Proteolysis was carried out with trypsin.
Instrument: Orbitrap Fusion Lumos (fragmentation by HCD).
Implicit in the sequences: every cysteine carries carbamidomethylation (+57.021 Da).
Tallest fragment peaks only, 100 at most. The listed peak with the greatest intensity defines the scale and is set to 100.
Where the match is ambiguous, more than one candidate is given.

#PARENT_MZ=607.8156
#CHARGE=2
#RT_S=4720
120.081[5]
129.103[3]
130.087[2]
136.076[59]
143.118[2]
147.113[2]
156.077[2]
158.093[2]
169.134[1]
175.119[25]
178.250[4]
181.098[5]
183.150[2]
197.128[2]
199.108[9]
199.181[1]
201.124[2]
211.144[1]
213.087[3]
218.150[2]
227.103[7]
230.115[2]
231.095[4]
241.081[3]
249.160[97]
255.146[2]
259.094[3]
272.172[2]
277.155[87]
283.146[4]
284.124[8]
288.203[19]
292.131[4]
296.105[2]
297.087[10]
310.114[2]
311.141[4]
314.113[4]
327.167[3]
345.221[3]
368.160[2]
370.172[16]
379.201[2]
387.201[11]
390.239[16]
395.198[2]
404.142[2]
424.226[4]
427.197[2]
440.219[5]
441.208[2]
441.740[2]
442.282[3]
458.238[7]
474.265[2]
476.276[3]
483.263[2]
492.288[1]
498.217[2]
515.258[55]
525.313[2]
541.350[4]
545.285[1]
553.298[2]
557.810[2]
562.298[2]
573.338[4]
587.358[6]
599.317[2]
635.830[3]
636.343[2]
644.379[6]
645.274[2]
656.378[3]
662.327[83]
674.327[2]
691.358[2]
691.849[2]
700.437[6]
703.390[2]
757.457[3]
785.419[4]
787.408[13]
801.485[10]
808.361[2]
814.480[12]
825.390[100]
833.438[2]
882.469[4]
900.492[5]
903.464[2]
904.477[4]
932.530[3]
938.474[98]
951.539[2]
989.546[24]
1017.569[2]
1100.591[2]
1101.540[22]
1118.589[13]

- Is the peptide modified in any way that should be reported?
  No modifications to list.

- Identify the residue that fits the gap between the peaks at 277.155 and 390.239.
  The match is leucine or isoleucine (L/I): gap 113.084, residue mass 113.084.

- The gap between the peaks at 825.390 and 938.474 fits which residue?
  It works out to 113.084, which fits leucine or isoleucine (L/I) (residue mass 113.084).

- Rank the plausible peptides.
  IYLYFGAPDR
Estimated confidence: firm, 99%

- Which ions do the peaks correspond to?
  825.39  y7
938.47  y8
249.16  a2
277.16  b2
662.33  y6
136.08  Y immonium
515.26  y5
175.12  y1
1101.54  y9
370.17  y3-NH3
390.24  b3
387.20  y3
284.12  int. APD
458.24  y4
120.08  F immonium
440.22  int. YLY
424.23  int. LYF
283.15  int. YF-CO
311.14  int. YF
213.09  int. PD
368.16  int. YFG
441.21  y4-NH3
553.30  b4
808.36  y7-NH3
158.09  y1-NH3
Further peaks fit a co-eluting peptide: EEYQFGDHGLAGLDLR (3+), giving b2 259.09, y2 288.20, y5 573.34, y7 757.46, y8 814.48, y9 951.54